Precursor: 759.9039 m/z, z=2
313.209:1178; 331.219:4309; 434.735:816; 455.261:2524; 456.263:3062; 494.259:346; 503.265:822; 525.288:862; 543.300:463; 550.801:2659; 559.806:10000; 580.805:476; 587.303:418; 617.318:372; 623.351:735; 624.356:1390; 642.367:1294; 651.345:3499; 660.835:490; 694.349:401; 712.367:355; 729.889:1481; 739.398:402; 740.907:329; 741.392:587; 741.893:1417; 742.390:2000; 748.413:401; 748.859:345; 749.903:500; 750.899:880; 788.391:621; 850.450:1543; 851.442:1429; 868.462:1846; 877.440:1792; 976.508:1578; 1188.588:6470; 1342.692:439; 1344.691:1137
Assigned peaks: [(331.22, "y2"), (543.30, "y4"), (642.37, "y5"), (868.46, "y7"), (434.74, "y7²⁺"), (503.27, "y8²⁺"), (559.81, "y9²⁺"), (617.32, "y10²⁺"), (660.84, "y11²⁺"), (651.35, "b6"), (877.44, "b8"), (976.51, "b9"), (1188.59, "b11"), (1344.69, "b12"), (313.21, "y2-H2O"), (525.29, "y4-H2O"), (624.36, "y5-H2O"), (850.45, "y7-H2O"), (851.44, "y7-NH3"), (494.26, "y8-H2O²⁺"), (550.80, "y9-H2O²⁺"), (623.35, "a6"), (750.90, "p-H2O²⁺"), (694.35, "internal PEVPDR")]
Proposed sequence: VVSDIHPEVPDRR (prob. 99%)
Monoisotopic mass: 1517.7950 Da
Error: -1.2 ppm
Share of listed intensity explained: 75%
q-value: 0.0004
Precursor neutral mass: 1517.793 Da
Order taken from the database: P7-E8, P10-D11

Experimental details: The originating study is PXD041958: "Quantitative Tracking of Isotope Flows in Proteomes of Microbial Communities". The sample: organism: acid mine drainage microbial community; material: biofilm; time: time point 0; setting: laboratory bioreactor, 40 °C, aerobic. Proteins were subjected to digestion with trypsin. Mass spectrometer: LTQ Orbitrap Velos. Fragmentation method: CID.